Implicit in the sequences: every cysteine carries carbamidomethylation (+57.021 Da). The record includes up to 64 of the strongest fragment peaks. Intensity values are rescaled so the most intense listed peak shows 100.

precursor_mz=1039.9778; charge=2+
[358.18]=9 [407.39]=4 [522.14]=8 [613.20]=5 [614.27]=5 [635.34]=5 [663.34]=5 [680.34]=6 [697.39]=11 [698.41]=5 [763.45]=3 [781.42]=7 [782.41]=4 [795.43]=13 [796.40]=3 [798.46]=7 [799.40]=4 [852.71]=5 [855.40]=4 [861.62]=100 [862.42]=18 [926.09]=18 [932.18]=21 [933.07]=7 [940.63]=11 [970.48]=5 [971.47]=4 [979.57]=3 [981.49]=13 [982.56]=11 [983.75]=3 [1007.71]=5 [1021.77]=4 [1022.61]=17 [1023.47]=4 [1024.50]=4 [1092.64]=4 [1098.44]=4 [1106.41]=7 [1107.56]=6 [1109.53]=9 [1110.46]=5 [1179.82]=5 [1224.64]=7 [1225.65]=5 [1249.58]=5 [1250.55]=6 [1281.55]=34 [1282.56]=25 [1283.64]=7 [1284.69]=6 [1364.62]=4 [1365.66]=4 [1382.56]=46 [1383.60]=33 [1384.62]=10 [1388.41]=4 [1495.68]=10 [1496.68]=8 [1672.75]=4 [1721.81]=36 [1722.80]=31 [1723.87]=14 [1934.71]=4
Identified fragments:
407.39  y_3 +FIK
522.14  y_4 +D
635.34  y_5 +L
795.43  y_6 +C
981.49  y_7 +W
1109.53  y_8 +Q
1224.64  y_9 +D
1281.55  y_10 +G
1382.56  y_11 +T
1495.68  y_12 +I
1721.81  y_14 +PE
861.62  y_14^2
926.09  y_15^2 +E
358.18  b_3 +NNE
697.39  b_6 +PEI
798.46  b_7 +T
855.40  b_8 +G
970.48  b_9 +D
1098.44  b_10 +Q
1672.75  b_14
1092.64  y_8-NH3
1364.62  y_11-H2O
680.34  b_6-NH3
781.42  b_7-NH3
698.41  b_6 iso1
782.41  b_7-NH3 iso1
796.40  y_6 iso1
799.40  b_7 iso1
1110.46  y_8 iso1
1225.65  y_9 iso1
1282.56  y_10 iso1
1383.60  y_11 iso1
1496.68  y_12 iso1
1722.80  y_14 iso1
Shortlist: {"NNEPEITGDQWCLDFIK": "firm"}
Mods: only the fixed ones
Formula: C91H135N23O31S
Calculated mass: 2077.9415 Da
Error: -0.2 ppm
Intensity explained: 70%
Observed mass: 2077.941 Da
Residues the ladder does not order: P4-E5, F15-K17

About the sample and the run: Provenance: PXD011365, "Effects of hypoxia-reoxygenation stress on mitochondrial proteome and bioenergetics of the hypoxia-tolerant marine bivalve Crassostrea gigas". Organism: Magallana gigas. Sample details: material: gill mitochondria; extract: phosphoprotein-enriched mitochondrial proteins. enzyme=trypsin. MS2 resolution: low (0.5 m/z tolerance).